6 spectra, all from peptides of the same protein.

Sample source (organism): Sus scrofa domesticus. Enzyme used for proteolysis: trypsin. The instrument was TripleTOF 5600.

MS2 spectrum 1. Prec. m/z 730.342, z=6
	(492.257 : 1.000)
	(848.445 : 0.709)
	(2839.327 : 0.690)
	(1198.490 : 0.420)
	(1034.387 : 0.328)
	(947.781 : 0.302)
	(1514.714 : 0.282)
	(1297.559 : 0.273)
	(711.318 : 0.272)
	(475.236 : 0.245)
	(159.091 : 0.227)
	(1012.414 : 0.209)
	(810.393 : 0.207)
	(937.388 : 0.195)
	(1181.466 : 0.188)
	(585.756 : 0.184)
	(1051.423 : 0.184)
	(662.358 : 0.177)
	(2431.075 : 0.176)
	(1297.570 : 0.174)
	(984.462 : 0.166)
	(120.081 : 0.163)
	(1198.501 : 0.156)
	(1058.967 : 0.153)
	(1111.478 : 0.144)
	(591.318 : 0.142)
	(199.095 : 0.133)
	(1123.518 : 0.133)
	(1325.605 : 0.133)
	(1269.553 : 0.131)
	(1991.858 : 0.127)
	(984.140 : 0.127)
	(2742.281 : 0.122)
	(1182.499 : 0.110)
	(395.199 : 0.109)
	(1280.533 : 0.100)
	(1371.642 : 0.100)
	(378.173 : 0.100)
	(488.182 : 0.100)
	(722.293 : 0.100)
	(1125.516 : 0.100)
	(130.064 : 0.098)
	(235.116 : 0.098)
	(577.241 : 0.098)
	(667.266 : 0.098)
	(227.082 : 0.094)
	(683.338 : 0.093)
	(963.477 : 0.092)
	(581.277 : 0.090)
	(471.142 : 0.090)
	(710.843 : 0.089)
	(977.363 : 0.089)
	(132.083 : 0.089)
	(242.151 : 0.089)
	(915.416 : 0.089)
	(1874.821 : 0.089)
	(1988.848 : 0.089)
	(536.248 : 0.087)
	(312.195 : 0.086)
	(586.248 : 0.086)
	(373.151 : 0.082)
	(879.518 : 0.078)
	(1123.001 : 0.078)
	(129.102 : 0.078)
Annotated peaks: 395.20 (y3); 492.26 (y4); 591.32 (y5); 662.36 (y6); 848.45 (y7); 963.48 (y8); 1514.71 (y12); 1988.85 (y16); 1058.97 (y17 2+); 1123.00 (y18 2+); 2431.08 (y19); 2742.28 (y22); 1371.64 (y22 2+); 2839.33 (y23); 373.15 (b3); 488.18 (b4); 722.29 (b6); 937.39 (b8); 1051.42 (b10); 1198.49 (b11); 1297.56 (b12); 378.17 (y3-NH3); 475.24 (y4-NH3); 977.36 (b9-NH3); 1034.39 (b10-NH3); 1181.47 (b11-NH3); 1280.53 (b12-NH3); 242.15 (LQ internal); 312.20 (PTL internal); 120.08 (F immonium); 159.09 (W immonium)
Best candidate: WGEDPHSQGGFVLQPPTLWQKDEDDEREHDWAVPYGR
Posterior probability: 99%
Other possibilities: none

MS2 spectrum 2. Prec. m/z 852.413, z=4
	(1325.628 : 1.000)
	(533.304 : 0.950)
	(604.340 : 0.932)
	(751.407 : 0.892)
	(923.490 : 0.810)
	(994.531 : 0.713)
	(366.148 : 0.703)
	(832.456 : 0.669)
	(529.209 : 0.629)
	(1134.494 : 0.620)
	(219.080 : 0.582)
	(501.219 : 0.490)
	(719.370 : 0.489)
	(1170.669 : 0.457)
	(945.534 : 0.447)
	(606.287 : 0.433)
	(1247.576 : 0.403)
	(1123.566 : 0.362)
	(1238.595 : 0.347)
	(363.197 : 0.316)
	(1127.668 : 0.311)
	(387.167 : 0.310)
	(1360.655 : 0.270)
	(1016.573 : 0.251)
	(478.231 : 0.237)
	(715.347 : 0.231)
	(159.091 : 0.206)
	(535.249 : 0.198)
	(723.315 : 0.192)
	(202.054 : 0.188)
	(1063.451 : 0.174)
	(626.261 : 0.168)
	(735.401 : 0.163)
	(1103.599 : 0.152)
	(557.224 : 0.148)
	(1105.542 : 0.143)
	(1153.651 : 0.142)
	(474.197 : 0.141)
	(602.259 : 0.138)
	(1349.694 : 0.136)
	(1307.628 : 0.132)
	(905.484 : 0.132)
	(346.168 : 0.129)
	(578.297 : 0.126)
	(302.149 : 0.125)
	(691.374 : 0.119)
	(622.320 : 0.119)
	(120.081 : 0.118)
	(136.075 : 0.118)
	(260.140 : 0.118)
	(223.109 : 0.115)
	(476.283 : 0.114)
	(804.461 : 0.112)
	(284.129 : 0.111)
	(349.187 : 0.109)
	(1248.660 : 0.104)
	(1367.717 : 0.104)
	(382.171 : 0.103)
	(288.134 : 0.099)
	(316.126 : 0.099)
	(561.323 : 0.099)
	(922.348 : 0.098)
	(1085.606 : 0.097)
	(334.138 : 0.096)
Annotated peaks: 363.20 (y3); 476.28 (y4); 533.30 (y5); 604.34 (y6); 751.41 (y7); 923.49 (y9); 994.53 (y10); 1123.57 (y11); 1238.60 (y12); 1325.63 (y13); 219.08 (b2); 366.15 (b3); 529.21 (b4); 626.26 (b5); 723.32 (b6); 1063.45 (b10); 1134.49 (b11); 1247.58 (b12); 1360.66 (b13); 346.17 (y3-NH3); 905.48 (y9-H2O); 1307.63 (y13-H2O); 302.15 (b3-CH4SO); 501.22 (a4); 260.14 (TW-CO internal); 288.13 (TW internal); 349.19 (PPPG internal); 478.23 (PPPGE internal); 535.25 (PPPGEG internal); 120.08 (F immonium); 136.08 (Y immonium); 159.09 (W immonium)
Best candidate: AM(ox)FYPPPGEGALLLASYTWSDEAATFAGLSTR
Posterior probability: 99%
Other possibilities: none

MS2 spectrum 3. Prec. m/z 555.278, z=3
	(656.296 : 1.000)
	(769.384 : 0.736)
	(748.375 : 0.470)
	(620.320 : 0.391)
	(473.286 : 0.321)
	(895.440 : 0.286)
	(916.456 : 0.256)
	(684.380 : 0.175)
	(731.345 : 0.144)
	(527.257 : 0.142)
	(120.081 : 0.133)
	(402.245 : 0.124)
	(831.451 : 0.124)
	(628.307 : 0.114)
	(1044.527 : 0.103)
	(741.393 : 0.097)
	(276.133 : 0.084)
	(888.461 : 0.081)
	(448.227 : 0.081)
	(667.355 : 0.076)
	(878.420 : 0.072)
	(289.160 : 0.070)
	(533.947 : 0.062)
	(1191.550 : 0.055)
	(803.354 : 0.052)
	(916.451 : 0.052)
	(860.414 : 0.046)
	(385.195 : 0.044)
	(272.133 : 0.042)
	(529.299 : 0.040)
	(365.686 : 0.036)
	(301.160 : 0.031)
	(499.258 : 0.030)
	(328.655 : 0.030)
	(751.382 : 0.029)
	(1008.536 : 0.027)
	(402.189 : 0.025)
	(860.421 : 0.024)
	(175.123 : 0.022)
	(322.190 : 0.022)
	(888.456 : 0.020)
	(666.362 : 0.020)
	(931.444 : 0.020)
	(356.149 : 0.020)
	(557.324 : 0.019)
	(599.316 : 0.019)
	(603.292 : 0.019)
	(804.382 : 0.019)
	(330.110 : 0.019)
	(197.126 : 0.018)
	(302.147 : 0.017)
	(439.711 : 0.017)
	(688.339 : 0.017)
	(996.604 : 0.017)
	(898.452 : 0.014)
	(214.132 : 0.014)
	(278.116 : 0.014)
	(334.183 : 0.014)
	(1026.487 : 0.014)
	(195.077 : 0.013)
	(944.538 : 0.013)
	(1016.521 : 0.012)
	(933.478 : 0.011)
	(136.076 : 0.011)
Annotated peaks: 289.16 (y2); 402.25 (y3); 473.29 (y4); 620.32 (y5); 748.38 (y6); 895.44 (y7); 448.23 (y7 2+); 1008.54 (y8); 214.13 (b2); 301.16 (b3); 527.26 (b5); 656.30 (b6); 328.66 (b6 2+); 769.38 (b7); 385.20 (b7 2+); 916.45 (b8); 1044.53 (b9); 1191.55 (b10); 688.34 (b12 2+); 272.13 (y2-NH3); 603.29 (y5-NH3); 302.15 (y5-NH3 2+); 684.38 (y6-CH4SO); 731.35 (y6-NH3); 831.45 (y7-CH4SO); 878.42 (y7-NH3); 439.71 (y7-NH3 2+); 751.38 (b7-H2O); 898.45 (b8-H2O); 1026.49 (b9-H2O); 628.31 (a6); 741.39 (a7); 888.46 (a8); 1016.52 (a9); 533.95 (parent-CH4SO 3+); 276.13 (FQ internal); 120.08 (F immonium)
Best candidate: GRSPEEIFQM(ox)ALNR
Posterior probability: 99%
Other possibilities: none

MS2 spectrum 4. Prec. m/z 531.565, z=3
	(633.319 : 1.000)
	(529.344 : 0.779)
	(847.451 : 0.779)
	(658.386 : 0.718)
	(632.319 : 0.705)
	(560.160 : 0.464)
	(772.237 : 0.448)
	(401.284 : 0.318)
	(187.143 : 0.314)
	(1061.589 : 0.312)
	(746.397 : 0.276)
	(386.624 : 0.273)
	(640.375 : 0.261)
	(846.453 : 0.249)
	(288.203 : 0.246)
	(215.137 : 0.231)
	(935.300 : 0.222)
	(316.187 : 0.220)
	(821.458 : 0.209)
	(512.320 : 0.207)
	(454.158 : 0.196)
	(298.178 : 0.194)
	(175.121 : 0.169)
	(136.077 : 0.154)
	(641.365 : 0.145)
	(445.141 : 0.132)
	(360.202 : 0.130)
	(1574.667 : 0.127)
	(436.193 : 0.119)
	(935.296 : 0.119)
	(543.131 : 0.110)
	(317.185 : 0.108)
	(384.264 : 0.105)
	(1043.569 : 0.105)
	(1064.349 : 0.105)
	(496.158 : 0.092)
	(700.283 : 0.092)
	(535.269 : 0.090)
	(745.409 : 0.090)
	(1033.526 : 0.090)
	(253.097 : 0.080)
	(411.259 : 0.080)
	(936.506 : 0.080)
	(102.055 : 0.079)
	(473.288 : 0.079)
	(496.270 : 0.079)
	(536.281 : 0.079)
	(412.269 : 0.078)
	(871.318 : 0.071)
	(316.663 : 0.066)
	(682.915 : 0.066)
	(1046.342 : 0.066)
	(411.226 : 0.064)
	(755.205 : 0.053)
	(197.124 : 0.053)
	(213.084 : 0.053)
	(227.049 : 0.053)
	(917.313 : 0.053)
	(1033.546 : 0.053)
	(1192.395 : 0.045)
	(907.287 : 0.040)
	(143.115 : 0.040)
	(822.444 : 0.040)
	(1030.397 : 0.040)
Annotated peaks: 175.12 (y1); 288.20 (y2); 401.28 (y3); 529.34 (y4); 658.39 (y5); 821.46 (y6); 411.23 (y6 2+); 1033.53 (y8); 560.16 (b4); 772.24 (b6); 386.62 (b6 2+); 935.30 (b7); 1064.35 (b8); 1192.40 (b9); 384.26 (y3-NH3); 512.32 (y4-NH3); 640.38 (y5-H2O); 641.37 (y5-NH3); 496.16 (b4-CH4SO); 1046.34 (b8-H2O); 102.06 (E immonium); 136.08 (Y immonium)
Best candidate: C(cam)M(ox)HDPDYEQLLR
Posterior probability: 99%
Other possibilities: none

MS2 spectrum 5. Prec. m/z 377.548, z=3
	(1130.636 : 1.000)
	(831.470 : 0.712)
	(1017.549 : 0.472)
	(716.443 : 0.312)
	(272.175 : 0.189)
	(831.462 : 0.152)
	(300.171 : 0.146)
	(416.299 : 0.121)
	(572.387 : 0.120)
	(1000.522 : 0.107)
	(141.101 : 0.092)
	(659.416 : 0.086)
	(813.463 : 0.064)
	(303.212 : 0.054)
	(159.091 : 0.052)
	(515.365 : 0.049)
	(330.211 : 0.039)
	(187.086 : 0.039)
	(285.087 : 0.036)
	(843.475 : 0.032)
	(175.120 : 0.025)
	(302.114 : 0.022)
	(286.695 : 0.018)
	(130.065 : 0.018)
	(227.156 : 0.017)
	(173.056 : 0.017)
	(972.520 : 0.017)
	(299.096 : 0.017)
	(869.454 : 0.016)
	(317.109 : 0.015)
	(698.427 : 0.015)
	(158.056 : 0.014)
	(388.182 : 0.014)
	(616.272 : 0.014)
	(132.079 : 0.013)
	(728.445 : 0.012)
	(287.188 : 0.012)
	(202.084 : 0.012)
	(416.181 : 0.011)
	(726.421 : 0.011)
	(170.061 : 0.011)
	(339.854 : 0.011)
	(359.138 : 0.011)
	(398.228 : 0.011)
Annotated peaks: 175.12 (y1); 303.21 (y2); 416.30 (y3); 515.37 (y4); 572.39 (y5); 286.70 (y5 2+); 659.42 (y6); 330.21 (y6 2+); 716.44 (y7); 831.47 (y8); 1017.55 (y9); 339.85 (y9 3+); 300.17 (b2); 616.27 (b6); 698.43 (y7-H2O); 813.46 (y8-H2O); 1000.52 (y9-NH3); 272.18 (a2); 1130.64 (parent); 173.06 (DG internal); 202.08 (GSG internal); 302.11 (WD internal); 317.11 (DGSG internal); 159.09 (W immonium)
Best candidate: LWDGSGVIKR
Posterior probability: 99%
Other possibilities: none

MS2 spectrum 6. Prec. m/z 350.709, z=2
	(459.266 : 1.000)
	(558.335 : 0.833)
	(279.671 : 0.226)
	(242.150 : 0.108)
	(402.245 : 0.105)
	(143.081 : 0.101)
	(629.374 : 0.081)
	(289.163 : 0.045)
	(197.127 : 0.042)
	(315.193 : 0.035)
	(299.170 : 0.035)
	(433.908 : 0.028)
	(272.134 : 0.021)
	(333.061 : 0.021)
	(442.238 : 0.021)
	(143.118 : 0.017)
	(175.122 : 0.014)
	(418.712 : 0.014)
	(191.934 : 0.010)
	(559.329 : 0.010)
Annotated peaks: 175.12 (y1); 289.16 (y2); 402.25 (y3); 459.27 (y4); 558.34 (y5); 279.67 (y5 2+); 629.37 (y6); 315.19 (y6 2+); 143.08 (b2); 242.15 (b3); 299.17 (b4); 272.13 (y2-NH3); 442.24 (y4-NH3)
Best candidate: AAVGINR
Posterior probability: 99%
Other possibilities: none

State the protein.
Amine oxidase (IL4I1, A0A8D0TQD1).

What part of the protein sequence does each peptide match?
CMHDPDYEQLLR (45-56), GRSPEEIFQMALNR (185-198), AMFYPPPGEGALLLASYTWSDEAATFAGLSTR (391-422), LWDGSGVIKR (443-452), WGEDPHSQGGFVLQPPTLWQKDEDDEREHDWAVPYGR (453-489), AAVGINR (514-520).

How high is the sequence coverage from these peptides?
112 of its 578 residues (19%).